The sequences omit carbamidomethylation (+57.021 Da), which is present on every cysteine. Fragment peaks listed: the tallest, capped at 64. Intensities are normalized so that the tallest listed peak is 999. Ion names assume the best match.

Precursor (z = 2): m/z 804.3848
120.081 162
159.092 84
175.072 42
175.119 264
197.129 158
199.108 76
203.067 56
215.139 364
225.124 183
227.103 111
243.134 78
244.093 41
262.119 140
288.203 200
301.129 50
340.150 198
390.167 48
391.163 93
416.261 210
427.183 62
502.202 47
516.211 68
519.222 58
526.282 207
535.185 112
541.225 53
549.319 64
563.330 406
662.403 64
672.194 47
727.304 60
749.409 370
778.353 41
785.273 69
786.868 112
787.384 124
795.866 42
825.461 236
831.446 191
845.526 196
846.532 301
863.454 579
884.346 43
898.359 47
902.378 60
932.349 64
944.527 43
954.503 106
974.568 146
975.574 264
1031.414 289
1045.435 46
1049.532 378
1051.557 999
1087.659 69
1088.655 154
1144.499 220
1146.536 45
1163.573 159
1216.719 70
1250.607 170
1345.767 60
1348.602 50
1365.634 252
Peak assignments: 863.454 -> y6+, 563.330 -> y4+, 1049.532 -> y7+, 749.409 -> y5+, 215.139 -> a2+, 175.119 -> y1+, 1365.634 -> y10+, 416.261 -> y3+, 288.203 -> y2+, 340.150 -> b3-H2O+, 225.124 -> b2-H2O+, 1250.607 -> y9+, 120.081 -> F immonium, 1163.573 -> y8+, 159.092 -> W immonium, 243.134 -> b2+, 427.183 -> b4-H2O+, 727.304 -> b6-H2O+, 203.067 -> internal DS, 541.225 -> b5-H2O+, 1348.602 -> y10-NH3+, 301.129 -> internal NW, 502.202 -> internal SNWN, 1045.435 -> b8+, 795.866 -> prec-NH3++, 175.072 -> internal DS-CO
Sequences that fit:
1) ELDSNWNWFQLR	99%
PTMs: none
Formula: C74H102N20O21
Precursor mass error: +1.4 ppm
Intensity explained: 47%
Bond coverage: 10 of 11
From protein: ADP-ribosylation factor GTPase-activating protein 2 (ARFGAP2, Q8N6H7)
Position in protein: 67-78
Organism: Homo sapiens
Neutral mass: 1606.755 Da

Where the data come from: The analysed material came from Homo sapiens. Sample conditions: run type: fraction series; strain: Hep3B; material: cells; health: hepatocellular carcinoma; method: Q Exactive, data-dependent LC-MS/MS; fraction: fraction 15. MS/MS fragmentation: HCD.